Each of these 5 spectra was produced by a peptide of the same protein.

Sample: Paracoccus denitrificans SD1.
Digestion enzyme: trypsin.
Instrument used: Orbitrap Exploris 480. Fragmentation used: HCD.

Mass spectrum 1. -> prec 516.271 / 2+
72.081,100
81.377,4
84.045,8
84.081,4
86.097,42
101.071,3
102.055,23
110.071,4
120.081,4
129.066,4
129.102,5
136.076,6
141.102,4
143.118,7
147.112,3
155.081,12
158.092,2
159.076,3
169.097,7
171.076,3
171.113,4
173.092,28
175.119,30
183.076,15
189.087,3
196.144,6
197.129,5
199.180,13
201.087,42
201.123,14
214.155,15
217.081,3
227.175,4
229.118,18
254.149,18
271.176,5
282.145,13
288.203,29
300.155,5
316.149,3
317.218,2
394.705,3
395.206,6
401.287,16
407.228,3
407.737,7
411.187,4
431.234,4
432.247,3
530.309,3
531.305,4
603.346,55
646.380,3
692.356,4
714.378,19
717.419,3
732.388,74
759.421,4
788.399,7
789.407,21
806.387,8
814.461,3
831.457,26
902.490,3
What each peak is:
72.08: immonium V
84.05: immonium E-H2O
86.10: immonium L/I
102.06: a1
143.12: int. AV-CO
158.09: y1-NH3
171.11: int. AV
173.09: a2
175.12: y1
183.08: b2-H2O
189.09: int. ES-CO
199.18: int. LI-CO
201.09: b2
201.12: int. VE-CO
217.08: int. ES
227.18: int. LI
229.12: int. VE
271.18: y2-NH3
282.15: b3-H2O
288.20: y2
300.16: b3
316.15: int. VES
401.29: y3
407.23: y7-H2O++
411.19: b4-H2O
603.35: y5
714.38: y6-H2O
732.39: y6
831.46: y7
902.49: y8
ID: EAVESDLIR (very strong)

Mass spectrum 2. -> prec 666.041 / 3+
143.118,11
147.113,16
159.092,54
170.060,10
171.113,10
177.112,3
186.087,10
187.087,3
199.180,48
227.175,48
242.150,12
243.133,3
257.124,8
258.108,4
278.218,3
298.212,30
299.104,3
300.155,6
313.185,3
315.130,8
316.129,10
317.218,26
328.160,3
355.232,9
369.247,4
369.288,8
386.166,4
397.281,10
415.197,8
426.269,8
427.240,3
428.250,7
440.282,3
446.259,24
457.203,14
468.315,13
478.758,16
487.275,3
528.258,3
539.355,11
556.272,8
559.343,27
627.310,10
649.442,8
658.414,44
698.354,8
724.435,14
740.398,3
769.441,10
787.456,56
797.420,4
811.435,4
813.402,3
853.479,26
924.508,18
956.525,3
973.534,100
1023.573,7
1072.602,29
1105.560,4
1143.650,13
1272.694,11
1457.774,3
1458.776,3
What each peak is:
143.12: int. AV-CO
147.11: y1
159.09: immonium W
171.11: int. AV
186.09: int. GQ
199.18: a2
227.18: b2
242.15: int. AVA
243.13: int. LE
257.12: int. AGQ
258.11: int. QE
298.21: b3
300.16: int. EAV
313.19: int. AVAA
315.13: int. GQE
316.13: int. WE
317.22: y3
328.16: int. AAGQ
355.23: int. LAVA
369.29: a4
386.17: int. AGQE
397.28: b4
415.20: int. VWE
428.25: y4-H2O
446.26: y4
468.32: b5
478.76: y8-NH3++
487.28: y8++
539.36: b6
559.34: y5
658.41: y6
724.44: b8
769.44: y7-H2O
787.46: y7
853.48: b9
924.51: b10
973.53: y8
1023.57: b11
1072.60: y9
1143.65: y10
1272.69: y11
1457.77: y13
1458.78: y13 isotope
ID: LLAVAAGQEAVWEVLEGLK (very strong)

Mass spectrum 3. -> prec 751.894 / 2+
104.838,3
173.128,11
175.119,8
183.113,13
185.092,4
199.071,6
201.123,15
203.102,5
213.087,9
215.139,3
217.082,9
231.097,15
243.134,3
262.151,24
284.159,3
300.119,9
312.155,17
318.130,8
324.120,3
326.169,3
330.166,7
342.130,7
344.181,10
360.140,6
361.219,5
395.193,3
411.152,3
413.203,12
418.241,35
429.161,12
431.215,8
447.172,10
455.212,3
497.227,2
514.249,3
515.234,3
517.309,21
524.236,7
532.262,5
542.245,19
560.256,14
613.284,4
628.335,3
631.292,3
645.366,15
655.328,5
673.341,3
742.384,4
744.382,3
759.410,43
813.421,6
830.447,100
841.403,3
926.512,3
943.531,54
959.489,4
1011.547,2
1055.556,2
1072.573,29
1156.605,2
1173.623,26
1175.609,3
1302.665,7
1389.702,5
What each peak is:
173.13: a2
175.12: y1
183.11: b2-H2O
199.07: int. SE-H2O
201.12: b2
203.10: int. ET-CO
213.09: int. ET-H2O
215.14: int. EI-CO
217.08: int. SE
231.10: int. ET
243.13: int. EI
262.15: y2
300.12: int. SET-H2O
312.16: b3-H2O
318.13: int. SET
326.17: int. TEI-H2O
330.17: b3
342.13: int. ETE-H2O
344.18: int. TEI
360.14: int. ETE
361.22: y3
413.20: b4-H2O
418.24: y4
431.22: b4
447.17: int. SETE
517.31: y5
532.26: a5
542.25: b5-H2O
560.26: b5
628.34: y6-NH3
645.37: y6
655.33: b6-H2O
673.34: b6
742.38: y7-NH3
744.38: b7
759.41: y7
813.42: y8-NH3
830.45: y8
926.51: y9-NH3
943.53: y9
1055.56: y10-NH3
1072.57: y10
1156.61: y11-NH3
1173.62: y11
1302.67: y12
1389.70: y13
ID: LSETEIANQVGVSR (very strong)

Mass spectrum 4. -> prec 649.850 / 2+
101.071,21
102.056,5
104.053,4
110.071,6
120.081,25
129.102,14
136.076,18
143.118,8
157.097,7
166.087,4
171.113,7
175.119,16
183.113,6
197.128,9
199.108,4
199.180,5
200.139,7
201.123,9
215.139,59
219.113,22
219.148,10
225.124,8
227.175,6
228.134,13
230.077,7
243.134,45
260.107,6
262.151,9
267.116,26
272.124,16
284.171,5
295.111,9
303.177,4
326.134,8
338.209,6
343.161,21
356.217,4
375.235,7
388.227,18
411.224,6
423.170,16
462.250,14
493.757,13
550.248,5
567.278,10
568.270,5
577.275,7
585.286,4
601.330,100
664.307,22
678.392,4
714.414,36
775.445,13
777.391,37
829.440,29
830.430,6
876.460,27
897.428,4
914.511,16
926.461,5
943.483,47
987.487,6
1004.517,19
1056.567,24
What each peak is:
102.06: a1
175.12: y1
183.11: int. IS-H2O
199.18: int. LL-CO
200.14: int. LN-CO
201.12: int. IS
215.14: a2
225.12: b2-H2O
227.18: int. LL
228.13: int. LN
230.08: int. ND
243.13: b2
262.15: y2
338.21: b3-H2O
343.16: int. LND
356.22: b3
375.24: y3
567.28: b5-H2O
585.29: b5
601.33: y5
714.41: y6
829.44: y7
926.46: y8-NH3
943.48: y8
1056.57: y9
ID: ELLNDLPEISR (very strong)

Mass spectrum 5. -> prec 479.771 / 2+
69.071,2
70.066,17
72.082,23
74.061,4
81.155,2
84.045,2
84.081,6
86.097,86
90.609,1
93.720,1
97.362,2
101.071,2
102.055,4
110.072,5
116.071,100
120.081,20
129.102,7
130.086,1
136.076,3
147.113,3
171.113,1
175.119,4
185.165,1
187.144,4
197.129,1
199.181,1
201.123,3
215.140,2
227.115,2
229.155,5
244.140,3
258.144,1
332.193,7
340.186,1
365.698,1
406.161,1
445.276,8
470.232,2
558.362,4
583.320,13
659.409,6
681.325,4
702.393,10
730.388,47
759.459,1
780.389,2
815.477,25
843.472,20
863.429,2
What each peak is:
70.07: immonium P
84.05: immonium E-H2O
86.10: immonium L/I
102.06: immonium E
116.07: y1
120.08: immonium F
227.12: b2-NH3
229.16: y2
244.14: b2
340.19: int. PEL
365.70: b6++
470.23: b4
583.32: b5
702.39: a6
730.39: b6
815.48: a7
843.47: b7
ID: SRPELFIP (very strong)
Likely interfering peptide: KFFEEVTLLGQK, charge 3, m/z 480.27; its peaks: y1 147.11, y3 332.19, y4 445.28, y5 558.36, y6 659.41, b5 681.33, b6 780.39

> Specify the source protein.
Transcriptional regulator, GntR family (Pden_5067, A1BC83).

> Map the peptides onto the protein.
LSETEIANQVGVSR (36-49), EAVESDLIR (91-99), LLAVAAGQEAVWEVLEGLK (142-160), ELLNDLPEISR (208-218), SRPELFIP (219-226).

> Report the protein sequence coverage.
61 of the 226 residues, or 27%.